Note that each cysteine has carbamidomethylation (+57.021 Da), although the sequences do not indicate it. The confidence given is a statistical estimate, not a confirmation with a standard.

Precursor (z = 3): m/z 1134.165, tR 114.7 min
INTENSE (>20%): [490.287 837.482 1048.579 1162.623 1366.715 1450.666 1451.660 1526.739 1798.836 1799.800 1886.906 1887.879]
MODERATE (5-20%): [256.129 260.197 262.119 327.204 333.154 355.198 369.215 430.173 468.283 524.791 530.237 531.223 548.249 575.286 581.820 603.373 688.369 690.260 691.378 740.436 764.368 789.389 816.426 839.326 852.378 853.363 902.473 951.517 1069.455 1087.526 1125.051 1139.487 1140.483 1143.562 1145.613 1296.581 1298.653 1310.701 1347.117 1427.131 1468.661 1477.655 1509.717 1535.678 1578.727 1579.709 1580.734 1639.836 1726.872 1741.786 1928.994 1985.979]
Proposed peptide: ANFNTCTECQ(+0.98)STVCSLCGFNPNPHLTEIK (95%)
Bonds covered: 20 of 28 | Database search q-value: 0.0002 | Protein match: Protein piccolo (Pclo, Q9QYX7) | Residues: 548-576
Peak identities:
- y9, 1048.579
- y7, 837.482
- y13, 1526.739
- y12, 1366.715
- y10, 1162.623
- y16, 1886.906
- y4, 490.287
- internal-NF, 262.119
- y9^2+, 524.791
- y5, 603.373
- b3, 333.154
- y15, 1726.872
- y2, 260.197
- y23^2+, 1347.117
- y24^2+, 1427.131
- y25^2+, 1477.655
- internal-PHLTEI, 691.378
- b5-NH3, 531.223
- y13-NH3, 1509.717
- y14, 1639.836
- y19^2+, 1087.526
- b5, 548.249
- y8, 951.517
- b5-H2O, 530.237
- y17, 1985.979
- y25-H2O^2+, 1468.661
- y6, 740.436
- y22^2+, 1296.581
- y10-NH3, 1145.613
- y10^2+, 581.820
- b6-H2O, 690.260
- b4-NH3, 430.173

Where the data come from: The sample was taken from Mus musculus. Digestion of the proteins employed trypsin. MS/MS on Q Exactive Plus, fragmentation by HCD.